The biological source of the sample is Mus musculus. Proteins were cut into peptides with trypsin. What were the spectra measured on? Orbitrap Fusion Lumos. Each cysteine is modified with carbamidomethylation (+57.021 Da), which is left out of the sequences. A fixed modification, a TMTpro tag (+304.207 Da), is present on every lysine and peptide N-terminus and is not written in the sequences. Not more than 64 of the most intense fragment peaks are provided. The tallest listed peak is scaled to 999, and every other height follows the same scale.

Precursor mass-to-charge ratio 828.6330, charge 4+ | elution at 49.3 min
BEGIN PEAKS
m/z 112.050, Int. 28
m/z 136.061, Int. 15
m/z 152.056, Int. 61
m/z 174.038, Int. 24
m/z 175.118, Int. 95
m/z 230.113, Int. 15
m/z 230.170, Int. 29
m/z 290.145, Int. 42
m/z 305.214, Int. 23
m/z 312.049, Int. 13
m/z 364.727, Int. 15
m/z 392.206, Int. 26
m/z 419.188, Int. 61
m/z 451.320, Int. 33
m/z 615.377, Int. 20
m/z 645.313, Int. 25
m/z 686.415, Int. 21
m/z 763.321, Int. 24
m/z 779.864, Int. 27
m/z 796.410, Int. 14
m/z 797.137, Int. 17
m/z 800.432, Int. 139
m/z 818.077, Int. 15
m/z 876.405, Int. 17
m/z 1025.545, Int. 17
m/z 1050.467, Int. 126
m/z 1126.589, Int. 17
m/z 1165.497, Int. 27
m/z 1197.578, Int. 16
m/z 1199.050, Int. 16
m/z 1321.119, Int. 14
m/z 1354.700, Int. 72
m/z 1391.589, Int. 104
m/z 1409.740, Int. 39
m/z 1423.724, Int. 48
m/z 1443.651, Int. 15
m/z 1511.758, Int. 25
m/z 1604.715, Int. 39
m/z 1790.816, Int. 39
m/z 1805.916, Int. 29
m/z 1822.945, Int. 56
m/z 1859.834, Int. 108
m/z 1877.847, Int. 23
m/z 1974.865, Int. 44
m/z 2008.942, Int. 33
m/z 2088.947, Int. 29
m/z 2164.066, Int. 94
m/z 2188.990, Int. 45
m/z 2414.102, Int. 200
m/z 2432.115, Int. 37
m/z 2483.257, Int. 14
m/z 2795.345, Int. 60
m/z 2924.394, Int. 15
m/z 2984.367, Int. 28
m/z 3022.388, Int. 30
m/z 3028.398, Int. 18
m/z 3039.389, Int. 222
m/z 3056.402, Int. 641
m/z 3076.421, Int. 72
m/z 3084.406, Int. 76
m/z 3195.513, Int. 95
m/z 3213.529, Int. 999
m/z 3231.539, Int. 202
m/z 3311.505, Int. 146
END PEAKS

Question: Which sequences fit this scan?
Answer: SHRDPQTLDS[Phospho]SVGRPEDSSLTQDEDR (confidence 0.90) or SHRDPQTLDSS[Phospho]VGRPEDSSLTQDEDR (confidence 0.05)

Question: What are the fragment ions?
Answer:
175.118  y1 +R
290.145  y2 +D
419.188  y3 +E
763.321  y6 +TQD
876.405  y7 +L
1050.467  y9 +SS
1165.497  y10 +D
1391.589  y12 +PE
1604.715  y14 +GR
1790.816  y16 +SV
800.432  b4
1025.545  b6 +PQ
1126.589  b7 +T
1354.700  b9 +LD
3022.388  b24
1859.834  y17-H3PO4
1974.865  y18-H3PO4
2188.990  y20-H3PO4
2414.102  y22-H3PO4
392.206  b4-NH3++
1423.724  b10-H3PO4
1822.945  b14-H3PO4
2164.066  b17-H3PO4
2795.345  b23-H3PO4
2924.394  b24-H3PO4
3311.505  prec
305.214  intact tag

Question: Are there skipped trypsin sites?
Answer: Number missed: 1, directly after R3.